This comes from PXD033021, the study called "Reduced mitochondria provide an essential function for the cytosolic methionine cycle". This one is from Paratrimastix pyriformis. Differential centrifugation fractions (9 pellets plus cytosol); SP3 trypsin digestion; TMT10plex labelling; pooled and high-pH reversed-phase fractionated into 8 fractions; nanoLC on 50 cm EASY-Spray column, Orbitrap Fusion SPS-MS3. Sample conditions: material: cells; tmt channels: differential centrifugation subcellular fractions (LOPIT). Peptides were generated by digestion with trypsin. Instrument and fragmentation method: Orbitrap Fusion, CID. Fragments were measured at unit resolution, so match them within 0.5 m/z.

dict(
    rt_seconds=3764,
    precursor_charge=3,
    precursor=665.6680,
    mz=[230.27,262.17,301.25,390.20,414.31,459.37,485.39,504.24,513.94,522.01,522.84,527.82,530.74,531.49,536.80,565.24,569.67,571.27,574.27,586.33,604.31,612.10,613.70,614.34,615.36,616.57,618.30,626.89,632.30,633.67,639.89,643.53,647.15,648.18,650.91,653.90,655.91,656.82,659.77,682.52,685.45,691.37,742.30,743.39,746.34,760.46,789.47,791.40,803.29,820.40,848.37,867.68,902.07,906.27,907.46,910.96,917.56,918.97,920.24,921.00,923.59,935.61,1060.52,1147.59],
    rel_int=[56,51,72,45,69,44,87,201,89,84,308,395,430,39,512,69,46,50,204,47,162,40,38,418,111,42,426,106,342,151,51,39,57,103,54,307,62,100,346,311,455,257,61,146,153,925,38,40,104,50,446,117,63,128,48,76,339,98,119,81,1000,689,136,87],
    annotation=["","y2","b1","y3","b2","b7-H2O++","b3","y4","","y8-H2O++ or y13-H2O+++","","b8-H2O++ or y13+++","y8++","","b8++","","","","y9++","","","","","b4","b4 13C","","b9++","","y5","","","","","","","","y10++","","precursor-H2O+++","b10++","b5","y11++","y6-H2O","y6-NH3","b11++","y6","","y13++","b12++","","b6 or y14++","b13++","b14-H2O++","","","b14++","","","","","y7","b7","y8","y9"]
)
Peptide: [TMT6plex]-AIAEAYSHYQQNQSR
Confidence in the match: near certain
PTMs: a TMT 6/10/11-plex tag on the N-terminus
Theoretical neutral mass: 1993.9809 Da
Explained intensity: 76%
Bonds covered: 14 of 14
Source protein: E3 ubiquitin-protein ligase (PAPYR_3188, A0ABQ8UN07)
Location: 2408-2422
Taxon: Paratrimastix pyriformis